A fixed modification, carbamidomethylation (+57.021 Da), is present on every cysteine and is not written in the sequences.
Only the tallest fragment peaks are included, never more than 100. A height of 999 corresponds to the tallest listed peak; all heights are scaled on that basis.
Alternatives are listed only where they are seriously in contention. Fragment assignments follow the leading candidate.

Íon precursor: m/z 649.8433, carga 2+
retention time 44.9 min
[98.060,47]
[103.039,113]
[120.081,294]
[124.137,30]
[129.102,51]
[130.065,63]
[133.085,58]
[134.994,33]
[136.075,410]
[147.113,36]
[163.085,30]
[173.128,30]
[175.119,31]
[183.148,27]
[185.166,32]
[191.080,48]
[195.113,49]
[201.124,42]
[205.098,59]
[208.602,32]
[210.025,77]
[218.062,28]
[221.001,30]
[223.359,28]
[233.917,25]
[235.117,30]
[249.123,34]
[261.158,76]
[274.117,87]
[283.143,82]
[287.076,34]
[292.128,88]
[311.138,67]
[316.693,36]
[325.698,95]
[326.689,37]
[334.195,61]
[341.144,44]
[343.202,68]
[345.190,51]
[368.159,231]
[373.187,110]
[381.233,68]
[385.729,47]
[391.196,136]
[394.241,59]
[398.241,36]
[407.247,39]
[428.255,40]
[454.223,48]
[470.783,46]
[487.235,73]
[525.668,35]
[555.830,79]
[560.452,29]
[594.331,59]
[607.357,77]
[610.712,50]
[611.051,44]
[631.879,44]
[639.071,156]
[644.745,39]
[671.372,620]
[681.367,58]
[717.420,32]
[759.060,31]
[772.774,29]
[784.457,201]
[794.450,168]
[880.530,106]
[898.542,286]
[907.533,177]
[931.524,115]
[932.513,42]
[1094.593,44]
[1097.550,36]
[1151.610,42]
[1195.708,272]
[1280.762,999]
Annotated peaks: 147.113 (y1), 671.372 (y6), 784.457 (y7), 931.524 (y8), 1094.593 (y9), 1151.610 (y10), 205.098 (b2), 368.159 (b3), 129.102 (y1-H2O), 201.124 (y2-NH3), 428.255 (y4-H2O), 341.144 (int PQD), 120.081 (immonium F), 136.075 (immonium Y)
Putative peptide: FGYFLPQDLAK
Assignment confidence: 99%
Alternatives: none in contention
Mods: none
Formula: C64H91N13O16
Calculated monoisotopic mass: 1297.6707 Da
Share of listed intensity explained: 30%
Stretches of unproven order: P6-A10

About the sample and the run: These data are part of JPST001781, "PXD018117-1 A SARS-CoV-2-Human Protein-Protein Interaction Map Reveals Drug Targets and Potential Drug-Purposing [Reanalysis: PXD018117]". The sample was digested using trypsin. Data acquired on Q Exactive Plus.